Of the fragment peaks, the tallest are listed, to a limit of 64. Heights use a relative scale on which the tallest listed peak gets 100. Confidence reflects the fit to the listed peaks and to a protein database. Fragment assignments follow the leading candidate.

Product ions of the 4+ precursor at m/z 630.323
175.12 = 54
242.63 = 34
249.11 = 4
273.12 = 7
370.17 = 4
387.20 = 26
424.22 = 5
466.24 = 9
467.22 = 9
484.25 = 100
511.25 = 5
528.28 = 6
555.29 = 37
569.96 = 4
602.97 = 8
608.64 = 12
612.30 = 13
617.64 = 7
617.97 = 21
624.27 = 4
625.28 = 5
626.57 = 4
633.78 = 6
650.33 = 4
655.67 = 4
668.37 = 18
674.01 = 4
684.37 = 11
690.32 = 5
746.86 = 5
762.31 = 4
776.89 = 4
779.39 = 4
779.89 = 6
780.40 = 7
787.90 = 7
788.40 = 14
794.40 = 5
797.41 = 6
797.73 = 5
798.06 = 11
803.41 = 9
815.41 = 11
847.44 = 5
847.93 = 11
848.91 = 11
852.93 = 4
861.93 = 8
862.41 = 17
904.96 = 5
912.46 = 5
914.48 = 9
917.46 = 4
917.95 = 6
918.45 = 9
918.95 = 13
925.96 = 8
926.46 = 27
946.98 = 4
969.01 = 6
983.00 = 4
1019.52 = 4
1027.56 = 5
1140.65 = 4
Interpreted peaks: y1 at 175.12, y4²⁺ at 242.63, y2-NH3 at 273.12, y3-NH3 at 370.17, y3 at 387.20, y4-H2O at 466.24, y4-NH3 at 467.22, y4 at 484.25, b5-NH3 at 511.25, b5 at 528.28, y5 at 555.29, y11-H2O²⁺ at 624.27, y6 at 668.37, b7 at 684.37, y7-NH3 at 780.40, b15²⁺ at 787.90, b15²⁺ iso1 at 788.40, y7 at 797.41, b8 at 815.41, b9 at 914.48, b17²⁺ at 925.96, b10 at 1027.56, b11 at 1140.65
Interpretation: KGDLNVGMVLILPEGFELAPPDR + a calcium ion in place of two protons (+37.947 Da) (site open)
Conf.: probable, 90%
Competing matches: none found
Protein: Cytochrome f (petA, P23577)
Location: 97-119
Species: Chlamydomonas reinhardtii
Precursor neutral mass: 2517.263 Da

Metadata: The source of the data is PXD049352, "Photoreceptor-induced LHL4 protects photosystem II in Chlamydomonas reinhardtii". The sample comes from Chlamydomonas reinhardtii. The protease used was trypsin. Which instrument? Orbitrap Exploris 480.